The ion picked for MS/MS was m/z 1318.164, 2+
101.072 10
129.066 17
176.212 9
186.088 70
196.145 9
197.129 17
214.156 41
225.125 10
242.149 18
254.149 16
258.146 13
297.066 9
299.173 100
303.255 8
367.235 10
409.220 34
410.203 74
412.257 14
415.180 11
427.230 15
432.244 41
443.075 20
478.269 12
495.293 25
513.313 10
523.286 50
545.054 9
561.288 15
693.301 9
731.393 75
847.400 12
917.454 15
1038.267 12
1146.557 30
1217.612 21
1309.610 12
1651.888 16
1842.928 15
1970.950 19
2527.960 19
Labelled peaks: 101.07 a1, 129.07 internal AG, 186.09 internal GQ, 214.16 a2, 225.13 b2-NH3, 242.15 b2, 258.15 y2-H2O, 299.17 b3, 409.22 b4-H2O, 410.20 b4-NH3, 412.26 internal IGQI, 415.18 internal DGLE, 427.23 b4, 432.24 y4, 523.29 b5-NH3, 561.29 y5, 731.39 y7, 917.45 y9, 1146.56 y12, 1217.61 y13
Suggested sequence: QIGQILTSEGYEVAGTAADGLEGVEK (prob. 90%)
PTMs: none; Calculated mass: 2634.3025 Da; Cleavages seen: 9 of 25; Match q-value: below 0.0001; From protein: Chemotaxis protein CheY (cheY, A0A0B7GSC5); Location: 39-64

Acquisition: Conditions of this sample: material: cell pellet. For digestion, trypsin was used. The mass spectrometer was Q Exactive.